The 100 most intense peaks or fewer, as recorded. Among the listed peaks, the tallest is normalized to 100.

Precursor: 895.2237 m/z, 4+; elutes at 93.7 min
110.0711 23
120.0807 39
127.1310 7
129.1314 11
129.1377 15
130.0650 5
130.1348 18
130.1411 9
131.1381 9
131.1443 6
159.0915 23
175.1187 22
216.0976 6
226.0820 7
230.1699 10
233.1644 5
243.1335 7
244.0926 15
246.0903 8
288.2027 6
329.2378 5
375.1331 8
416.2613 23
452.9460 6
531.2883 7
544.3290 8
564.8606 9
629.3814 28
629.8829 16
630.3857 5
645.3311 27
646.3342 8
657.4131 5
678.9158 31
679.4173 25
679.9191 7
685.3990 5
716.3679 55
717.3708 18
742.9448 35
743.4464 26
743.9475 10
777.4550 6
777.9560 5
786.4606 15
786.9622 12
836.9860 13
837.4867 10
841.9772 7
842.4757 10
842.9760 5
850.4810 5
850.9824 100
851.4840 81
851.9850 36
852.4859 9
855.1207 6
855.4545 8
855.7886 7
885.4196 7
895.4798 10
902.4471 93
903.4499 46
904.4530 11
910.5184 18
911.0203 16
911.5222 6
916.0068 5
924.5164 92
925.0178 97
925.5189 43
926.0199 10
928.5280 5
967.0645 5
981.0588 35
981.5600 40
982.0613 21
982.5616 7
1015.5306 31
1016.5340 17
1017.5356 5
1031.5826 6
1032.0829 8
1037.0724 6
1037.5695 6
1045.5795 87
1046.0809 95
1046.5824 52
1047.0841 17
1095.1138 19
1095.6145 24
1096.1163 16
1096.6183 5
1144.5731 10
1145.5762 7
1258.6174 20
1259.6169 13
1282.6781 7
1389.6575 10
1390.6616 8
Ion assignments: b11++ 850.98; b12++ iso1 925.02; b14++ iso1 1046.08; y7 902.45; b12++ 924.52; b14++ 1045.58; b11++ iso1 851.48; y6 716.37; b14++ iso2 1046.58; y7 iso1 903.45; b12++ iso2 925.52; b13++ iso1 981.56; immonium F 120.08; b11++ iso2 851.99; b13++ 981.06; b9++ 742.94; y8 1015.53; b8++ 678.92; b7++ 629.38; y5 645.33; b9++ iso1 743.45; b8++ iso1 679.42; b15++ iso1 1095.61; immonium W 159.09; y3 416.26; y1 175.12; b13++ iso2 982.06; y10 1258.62; b15++ 1095.11; y6 iso1 717.37; reporter ion 130.13; b14++ iso3 1047.08; y8 iso1 1016.53; b7++ iso1 629.88; b15++ iso2 1096.12; reporter ion 129.14; b10++ 786.46; int. NE 244.09; y10 iso1 1259.62; b10++ iso1 786.96; y7 iso2 904.45; reporter ion 129.13; y9 1144.57; cleaved tag 230.17; b12++ iso3 926.02; y11 1389.66; b11-NH3++ 842.48; b9++ iso2 743.95; reporter ion 131.14; b11++ iso3 852.49; b6++ 564.86; reporter ion 130.14; int. MN 246.09; int. MNE 375.13; b3 544.33; y5 iso1 646.33; y11 iso1 1390.66; y4 531.29; int. IE 243.13; int. NE-H2O 226.08; b8++ iso2 679.92; y9 iso1 1145.58; b11-H2O++ 841.98; reporter ion 127.13; b13++ iso3 982.56; y7-NH3 885.42; b10-H2O++ 777.46; int. NT 216.10; y2 288.20; b14-NH3++ 1037.07; b14-NH3++ iso1 1037.57; reporter ion 131.14; y8 iso2 1017.54; b4 657.41; b11-NH3++ iso1 842.98; b1 329.24; b15++ iso3 1096.62; b12-NH3++ 916.01; b10-H2O++ iso1 777.96; b7++ iso2 630.39
Sequence: [+229.1629]-VNTLNK[+229.1629]EVQSEFIEVMNEIWANDQIR (almost certain)
PTMs: a TMT 6/10/11-plex tag on the N-terminus and a TMT 6/10/11-plex tag on K6
Molecular formula: C152[13C]8H255N39[15N]2O49S
Calculated monoisotopic mass: 3576.8652 Da
Mass error: +0.1 ppm
Share of listed intensity explained: 91%
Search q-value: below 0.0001
Organism: Mus musculus
Order not fixed by the main ion series: N2-T3, N5-K6

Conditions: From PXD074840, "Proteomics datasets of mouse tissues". Taxonomy: Mus musculus. Experimental condition: strain: C57BL/6N; sex: male and female mixed in TMT set. Digestion enzyme: trypsin. Measured on Orbitrap Exploris 240 (HCD).